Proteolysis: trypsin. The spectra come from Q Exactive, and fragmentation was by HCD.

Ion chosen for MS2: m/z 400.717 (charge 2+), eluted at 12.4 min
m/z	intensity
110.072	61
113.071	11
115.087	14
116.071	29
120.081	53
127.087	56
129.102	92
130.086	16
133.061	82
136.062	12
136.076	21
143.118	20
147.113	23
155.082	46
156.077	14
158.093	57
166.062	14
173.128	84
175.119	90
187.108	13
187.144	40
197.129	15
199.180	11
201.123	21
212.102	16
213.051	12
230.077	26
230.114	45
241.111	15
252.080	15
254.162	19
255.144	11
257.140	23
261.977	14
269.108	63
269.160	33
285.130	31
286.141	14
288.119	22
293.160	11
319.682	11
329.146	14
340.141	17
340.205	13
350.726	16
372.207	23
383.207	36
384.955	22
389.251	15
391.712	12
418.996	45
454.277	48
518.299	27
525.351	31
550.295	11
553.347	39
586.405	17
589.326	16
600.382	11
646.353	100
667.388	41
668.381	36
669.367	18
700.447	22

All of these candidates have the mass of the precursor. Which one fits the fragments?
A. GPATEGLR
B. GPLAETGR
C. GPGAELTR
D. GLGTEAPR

C
The b and y ion matches total 4 for A, 4 for B, 8 for C and 2 for D.

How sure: confident, 99%
Ions assigned:
y6: 646.35
y1: 175.12
y1-NH3: 158.09
a2: 127.09
b2: 155.08
y4: 518.30
y7^2: 372.21
b3: 212.10
y5: 589.33
y3: 389.25
parent-H2O^2: 391.71